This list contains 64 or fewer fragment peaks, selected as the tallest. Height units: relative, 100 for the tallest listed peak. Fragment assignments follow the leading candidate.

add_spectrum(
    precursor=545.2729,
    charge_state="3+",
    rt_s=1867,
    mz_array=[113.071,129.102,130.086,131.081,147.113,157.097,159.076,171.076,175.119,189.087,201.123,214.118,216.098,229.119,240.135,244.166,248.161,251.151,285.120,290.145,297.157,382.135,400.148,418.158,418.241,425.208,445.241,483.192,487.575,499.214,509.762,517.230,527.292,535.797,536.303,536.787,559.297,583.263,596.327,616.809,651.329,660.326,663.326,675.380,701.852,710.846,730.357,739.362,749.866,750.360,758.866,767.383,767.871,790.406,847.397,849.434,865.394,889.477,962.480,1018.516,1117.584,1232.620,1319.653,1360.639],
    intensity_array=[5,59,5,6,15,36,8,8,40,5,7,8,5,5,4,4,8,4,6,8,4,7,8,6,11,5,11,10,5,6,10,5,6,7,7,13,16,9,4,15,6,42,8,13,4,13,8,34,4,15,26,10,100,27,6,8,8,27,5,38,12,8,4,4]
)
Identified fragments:
* 175.119 = y_1
* 290.145 = y_2
* 418.241 = y_3
* 675.380 = y_5
* 790.406 = y_6
* 889.477 = y_7
* 445.241 = y_7^2+
* 1018.516 = y_8
* 509.762 = y_8^2+
* 1117.584 = y_9
* 559.297 = y_9^2+
* 1232.620 = y_10
* 616.809 = y_10^2+
* 1319.653 = y_11
* 660.326 = y_11^2+
* 710.846 = y_12^2+
* 739.362 = y_13^2+
* 767.871 = y_14^2+
* 157.097 = b_2
* 214.118 = b_3
* 517.230 = b_6
* 730.357 = b_14^2+
* 758.866 = y_14-18^2+
* 297.157 = b_4-18
* 499.214 = b_6-18
* 129.102 = a_2
* 131.081 = int. GT-28
* 159.076 = int. GT
* 171.076 = int. TS-18
* 189.087 = int. TS
* 201.123 = int. VE-28
* 216.098 = int. GGT
* 229.119 = int. VE
Proposed peptides:
1. VGGTSDVEVN(deam)EKKDR | 0.99
Modifications: deamidation on N10
Calculated monoisotopic mass: 1632.7955 Da
Mass error: +0.8 ppm
Explained intensity: 74%
Backbone bonds with an ion: 13 of 14
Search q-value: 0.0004
Neutral mass: 1632.797 Da

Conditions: Species listed for the study: Homo sapiens and Mus musculus. The digest was prepared with trypsin. Instrument | Q Exactive.